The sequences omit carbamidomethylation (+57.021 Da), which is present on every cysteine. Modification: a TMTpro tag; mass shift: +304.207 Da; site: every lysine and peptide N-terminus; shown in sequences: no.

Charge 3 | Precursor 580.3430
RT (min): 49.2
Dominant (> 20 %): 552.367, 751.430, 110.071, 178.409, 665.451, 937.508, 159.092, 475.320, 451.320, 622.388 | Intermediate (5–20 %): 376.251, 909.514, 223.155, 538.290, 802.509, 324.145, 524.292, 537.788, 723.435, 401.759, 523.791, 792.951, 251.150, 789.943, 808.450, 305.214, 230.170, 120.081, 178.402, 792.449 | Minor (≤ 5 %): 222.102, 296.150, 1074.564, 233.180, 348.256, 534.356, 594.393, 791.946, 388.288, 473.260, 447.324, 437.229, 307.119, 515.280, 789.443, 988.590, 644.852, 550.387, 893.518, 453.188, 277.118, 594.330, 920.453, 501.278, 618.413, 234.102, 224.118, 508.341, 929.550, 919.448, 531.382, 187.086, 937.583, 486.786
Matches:
- AVFEWHITK	0.99
Formula: C71[13C]14H129N15[15N]4O19 | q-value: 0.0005 | Observed mass: 1738.007 Da | Peptide ends: one end was not made by the enzyme | Order not fixed by the main ion series: none
Ion assignments: {"451.320": "y1", "552.367": "y2", "665.451": "y3", "802.509": "y4", "401.759": "y4++", "988.590": "y5", "376.251": "b1", "475.320": "b2", "622.388": "b3", "751.430": "b4", "937.508": "b5", "1074.564": "b6", "537.788": "b6++", "594.330": "b7++", "644.852": "b8++", "534.356": "y2-H2O", "348.256": "a1", "447.324": "a2", "594.393": "a3", "723.435": "a4", "909.514": "a5", "223.155": "int HI-CO", "251.150": "int HI", "277.118": "int FE", "296.150": "int WH-CO", "324.145": "int WH", "437.229": "int WHI", "453.188": "int EWH", "110.071": "imm(H)", "120.081": "imm(F)", "159.092": "imm(W)", "305.214": "tag ion", "538.290": "b6++ 13C"}

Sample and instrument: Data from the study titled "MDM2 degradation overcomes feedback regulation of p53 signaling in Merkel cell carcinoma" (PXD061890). The sample was obtained from Homo sapiens. Proteolytic enzyme: trypsin. Note that the data were acquired on Orbitrap Fusion Lumos with HCD fragmentation.